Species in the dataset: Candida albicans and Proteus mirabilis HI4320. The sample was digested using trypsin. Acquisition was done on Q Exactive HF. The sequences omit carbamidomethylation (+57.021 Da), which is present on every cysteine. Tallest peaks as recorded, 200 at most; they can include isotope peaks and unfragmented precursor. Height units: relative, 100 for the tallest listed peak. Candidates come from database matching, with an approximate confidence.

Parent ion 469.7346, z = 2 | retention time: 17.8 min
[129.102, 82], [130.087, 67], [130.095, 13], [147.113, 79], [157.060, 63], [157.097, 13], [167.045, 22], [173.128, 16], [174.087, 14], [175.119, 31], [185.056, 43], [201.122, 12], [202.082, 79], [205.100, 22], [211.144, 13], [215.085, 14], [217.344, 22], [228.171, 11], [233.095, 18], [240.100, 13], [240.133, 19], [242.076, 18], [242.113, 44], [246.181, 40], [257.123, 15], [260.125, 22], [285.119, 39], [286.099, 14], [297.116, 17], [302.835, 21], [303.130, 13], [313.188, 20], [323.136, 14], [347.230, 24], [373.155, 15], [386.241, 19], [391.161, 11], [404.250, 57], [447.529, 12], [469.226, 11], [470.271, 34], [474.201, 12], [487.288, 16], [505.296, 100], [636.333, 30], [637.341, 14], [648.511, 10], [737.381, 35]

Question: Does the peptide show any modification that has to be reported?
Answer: Negative.

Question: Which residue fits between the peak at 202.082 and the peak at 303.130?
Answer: A gap of 101.048 fits threonine (T), residue mass 101.048.

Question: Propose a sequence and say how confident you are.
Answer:
1. SNTMTGTVK (prob. 99%)

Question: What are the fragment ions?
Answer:
505.296 y5
129.102 y1-H2O
202.082 b2
147.113 y1
130.087 y1-NH3
404.250 y4
242.113 int(TGT-H2O)
185.056 b2-NH3
246.181 y2
285.119 b3-H2O
737.381 y7
636.333 y6
347.230 y3
260.125 int(TGT)
205.100 int(TM-CO)
386.241 y4-H2O
233.095 int(TM)
173.128 int(TV-CO)
487.288 y5-H2O
286.099 b3-NH3
215.085 int(TM-H2O)
174.087 a2
637.341 y6 iso1
303.130 b3
201.122 int(TV)
391.161 int(TMTG)
228.171 y2-H2O

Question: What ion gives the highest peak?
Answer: mz=505.296; ion=y5; description=the last 5 residues (TGTVK), charge 1+